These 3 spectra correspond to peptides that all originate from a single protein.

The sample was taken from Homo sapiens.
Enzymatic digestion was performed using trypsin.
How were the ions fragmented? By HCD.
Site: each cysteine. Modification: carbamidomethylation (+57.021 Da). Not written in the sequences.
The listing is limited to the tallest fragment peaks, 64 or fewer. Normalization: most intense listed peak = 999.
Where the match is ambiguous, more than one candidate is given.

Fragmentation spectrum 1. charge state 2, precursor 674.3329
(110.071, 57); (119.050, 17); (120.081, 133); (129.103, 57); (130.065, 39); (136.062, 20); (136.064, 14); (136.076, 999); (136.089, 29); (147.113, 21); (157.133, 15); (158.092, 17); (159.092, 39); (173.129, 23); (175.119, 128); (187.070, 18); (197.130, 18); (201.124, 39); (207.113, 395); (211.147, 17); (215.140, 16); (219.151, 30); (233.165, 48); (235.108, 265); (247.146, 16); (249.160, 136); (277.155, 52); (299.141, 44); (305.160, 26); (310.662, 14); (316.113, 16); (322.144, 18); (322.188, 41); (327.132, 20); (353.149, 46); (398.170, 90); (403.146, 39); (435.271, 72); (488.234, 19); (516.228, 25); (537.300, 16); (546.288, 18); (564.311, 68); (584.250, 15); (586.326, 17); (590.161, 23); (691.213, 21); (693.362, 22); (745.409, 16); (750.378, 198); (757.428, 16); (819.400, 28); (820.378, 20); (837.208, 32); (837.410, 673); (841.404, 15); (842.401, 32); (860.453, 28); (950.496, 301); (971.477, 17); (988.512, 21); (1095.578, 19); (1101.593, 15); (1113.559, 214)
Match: AYYLSGEEIFR
Match probability: 0.99
Identified fragments: 120.08 -> immonium F, 136.08 -> immonium Y, 158.09 -> y1-NH3+, 173.13 -> int LS-CO, 175.12 -> y1+, 187.07 -> int GE, 201.12 -> int LS, 207.11 -> a2+, 235.11 -> b2+, 249.16 -> int YL-CO, 277.16 -> int YL, 299.14 -> int YY-CO, 305.16 -> y2-NH3+, 316.11 -> int GEE, 322.19 -> y2+, 327.13 -> int YY, 398.17 -> b3+, 403.15 -> int SGEE, 435.27 -> y3+, 564.31 -> y4+, 693.36 -> y5+, 750.38 -> y6+, 819.40 -> y7-H2O+, 820.38 -> y7-NH3+, 837.41 -> y7+, 950.50 -> y8+, 1113.56 -> y9+

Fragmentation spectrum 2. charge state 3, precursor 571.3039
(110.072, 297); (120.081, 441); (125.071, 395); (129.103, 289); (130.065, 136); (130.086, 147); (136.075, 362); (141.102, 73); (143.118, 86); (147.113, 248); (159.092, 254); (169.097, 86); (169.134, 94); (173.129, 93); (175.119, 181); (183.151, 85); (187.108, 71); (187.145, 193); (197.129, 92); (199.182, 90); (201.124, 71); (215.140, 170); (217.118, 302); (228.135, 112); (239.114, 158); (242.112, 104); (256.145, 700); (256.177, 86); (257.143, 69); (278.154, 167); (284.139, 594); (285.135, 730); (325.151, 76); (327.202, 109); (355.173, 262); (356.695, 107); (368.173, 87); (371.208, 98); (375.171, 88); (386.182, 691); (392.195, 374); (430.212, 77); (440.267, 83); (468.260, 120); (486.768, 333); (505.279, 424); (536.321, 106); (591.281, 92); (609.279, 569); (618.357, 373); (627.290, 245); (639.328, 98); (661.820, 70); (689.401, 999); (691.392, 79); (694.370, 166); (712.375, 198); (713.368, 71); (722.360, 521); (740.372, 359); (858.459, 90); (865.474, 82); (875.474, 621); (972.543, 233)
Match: FHTPSGIPWALLNMK
Match probability: 0.99
Identified fragments: 110.07 -> immonium H, 120.08 -> immonium F, 129.10 -> y1-H2O+, 130.09 -> y1-NH3+, 147.11 -> y1+, 159.09 -> immonium W, 228.14 -> int LN, 239.11 -> int HT, 242.11 -> int PSG, 256.15 -> int PW-CO, 257.14 -> a2+, 278.15 -> y2+, 284.14 -> int PW, 285.14 -> b2+, 368.17 -> b3-H2O+, 371.21 -> int WAL, 375.17 -> y3-NH3+, 386.18 -> b3+, 392.20 -> y3+, 468.26 -> int IPWA, 486.77 -> y8++, 505.28 -> y4+, 609.28 -> b6-H2O+, 618.36 -> y5+, 627.29 -> b6+, 689.40 -> y6+, 712.38 -> a7+, 722.36 -> b7-H2O+, 740.37 -> b7+, 858.46 -> y7-NH3+, 875.47 -> y7+, 972.54 -> y8+

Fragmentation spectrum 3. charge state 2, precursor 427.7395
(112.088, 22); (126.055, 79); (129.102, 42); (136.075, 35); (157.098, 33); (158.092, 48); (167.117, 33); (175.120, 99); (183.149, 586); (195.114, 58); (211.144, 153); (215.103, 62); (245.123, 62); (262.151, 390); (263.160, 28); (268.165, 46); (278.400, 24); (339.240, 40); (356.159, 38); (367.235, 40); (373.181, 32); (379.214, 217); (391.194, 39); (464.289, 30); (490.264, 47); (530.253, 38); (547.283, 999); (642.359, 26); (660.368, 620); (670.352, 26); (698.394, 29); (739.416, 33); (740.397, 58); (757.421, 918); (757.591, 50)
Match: PPIGVESR
Match probability: 0.99
Identified fragments: 112.09 -> immonium R-NH3, 129.10 -> int GV-CO, 157.10 -> int GV, 158.09 -> y1-NH3+, 167.12 -> a2+, 175.12 -> y1+, 183.15 -> int PI-CO, 195.11 -> b2+, 211.14 -> int PI, 245.12 -> y2-NH3+, 262.15 -> y2+, 268.17 -> int PIG, 367.24 -> int PIGV, 373.18 -> y3-H2O+, 379.21 -> y7++, 391.19 -> y3+, 464.29 -> b5+, 490.26 -> y4+, 530.25 -> y5-NH3+, 547.28 -> y5+, 642.36 -> y6-H2O+, 660.37 -> y6+, 739.42 -> y7-H2O+, 740.40 -> y7-NH3+, 757.42 -> y7+

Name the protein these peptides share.
Mannosyl-oligosaccharide 1,2-alpha-mannosidase IA (MAN1A1, P33908).

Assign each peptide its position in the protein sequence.
PPIGVESR (178-185), AYYLSGEEIFR (292-302), FHTPSGIPWALLNMK (316-330).

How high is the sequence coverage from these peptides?
Coverage by residue: 34 of 653 (5%).